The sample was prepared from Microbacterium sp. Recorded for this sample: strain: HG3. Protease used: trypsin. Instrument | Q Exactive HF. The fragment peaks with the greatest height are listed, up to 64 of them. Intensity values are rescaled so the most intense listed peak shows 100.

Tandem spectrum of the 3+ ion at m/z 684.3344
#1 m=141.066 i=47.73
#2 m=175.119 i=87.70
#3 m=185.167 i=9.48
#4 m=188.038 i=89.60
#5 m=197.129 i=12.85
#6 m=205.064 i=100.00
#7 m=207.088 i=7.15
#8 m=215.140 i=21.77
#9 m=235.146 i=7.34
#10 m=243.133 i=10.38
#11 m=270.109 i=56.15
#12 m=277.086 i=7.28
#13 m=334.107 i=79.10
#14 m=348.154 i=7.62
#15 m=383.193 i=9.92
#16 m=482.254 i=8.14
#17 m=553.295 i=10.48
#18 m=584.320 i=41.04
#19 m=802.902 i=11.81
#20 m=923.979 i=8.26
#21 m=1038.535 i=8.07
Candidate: GM[Oxidation]EIVYDTASLRDYFVR, 90%
Modified residues: oxidation on M2
Precursor error: -0.8 ppm
Bonds covered: 5 of 16
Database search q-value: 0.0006
Source protein: Carbamoyl phosphate synthase large chain (carB, A0AAJ5VEA5)
Location: 721-737
Stretches of unproven order: G1-M2, V5-D13, Y14-V16
Ion assignments:
141.066 → b2-CH4SO
175.119 → y1
205.064 → b2
215.140 → internal EI-CO
243.133 → internal EI
270.109 → b3-CH4SO
277.086 → internal M[Oxidation]E
334.107 → b3
383.193 → b4-CH4SO
584.320 → y4
802.902 → y13^2+
923.979 → y15^2+
1038.535 → y8-NH3